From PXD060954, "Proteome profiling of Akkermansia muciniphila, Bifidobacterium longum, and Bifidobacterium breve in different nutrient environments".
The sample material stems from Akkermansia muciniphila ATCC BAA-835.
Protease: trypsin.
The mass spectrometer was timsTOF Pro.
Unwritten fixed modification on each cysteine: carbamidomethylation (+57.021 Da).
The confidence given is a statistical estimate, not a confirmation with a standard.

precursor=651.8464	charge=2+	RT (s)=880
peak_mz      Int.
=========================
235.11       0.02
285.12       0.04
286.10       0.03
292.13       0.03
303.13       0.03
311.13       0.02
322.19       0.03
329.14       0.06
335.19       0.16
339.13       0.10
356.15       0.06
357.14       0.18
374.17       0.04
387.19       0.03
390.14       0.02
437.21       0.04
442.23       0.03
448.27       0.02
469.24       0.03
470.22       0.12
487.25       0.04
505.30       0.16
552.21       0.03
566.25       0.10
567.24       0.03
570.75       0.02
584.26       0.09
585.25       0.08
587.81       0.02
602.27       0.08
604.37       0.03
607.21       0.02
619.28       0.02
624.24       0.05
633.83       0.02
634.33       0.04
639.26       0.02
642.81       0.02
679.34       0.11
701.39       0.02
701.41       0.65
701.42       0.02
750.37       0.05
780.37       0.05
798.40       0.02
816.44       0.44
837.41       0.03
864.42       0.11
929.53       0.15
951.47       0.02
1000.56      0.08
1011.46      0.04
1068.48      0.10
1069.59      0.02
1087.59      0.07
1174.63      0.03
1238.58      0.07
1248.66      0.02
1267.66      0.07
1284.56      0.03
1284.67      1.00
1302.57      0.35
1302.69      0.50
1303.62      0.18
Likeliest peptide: QSSALDPVGITSK
Match probability: 99%
Calculated mass: 1301.6827 Da
Mass error: -3.4 ppm
Backbone bonds with an ion: 10 of 12
Protein match: Lipoprotein (Amuc_1622, B2ULZ8)
Residues: 29-41
Taxon: Akkermansia muciniphila
Order not shown by the fragments: T11-K13
Identified fragments:
- 285.12: b3-H2O
- 286.10: b3-NH3
- 303.13: b3
- 335.19: y3
- 356.15: b4-H2O
- 357.14: b4-NH3
- 374.17: b4
- 387.19: internal SALD
- 448.27: y4
- 469.24: b5-H2O
- 470.22: b5-NH3
- 487.25: b5
- 505.30: y5
- 584.26: b6-H2O
- 585.25: b6-NH3
- 587.81: y12++
- 602.27: b6
- 604.37: y6
- 701.42: y7
- 780.37: b8-H2O
- 798.40: b8
- 816.44: y8
- 837.41: b9-H2O
- 929.53: y9
- 951.47: b10-NH3
- 1000.56: y10
- 1069.59: y11-H2O
- 1087.59: y11
- 1174.63: y12
- 1302.69: precursor
Probable second peptide in the scan: YAGM[Oxidation]NAIEDFR/2 at m/z 651.79, with b3 292.13, y2 322.19, y3 437.21, y4 566.25, b6 624.24, y5 679.34, y6 750.37, y7 864.42, y8 1011.46, y9 1068.48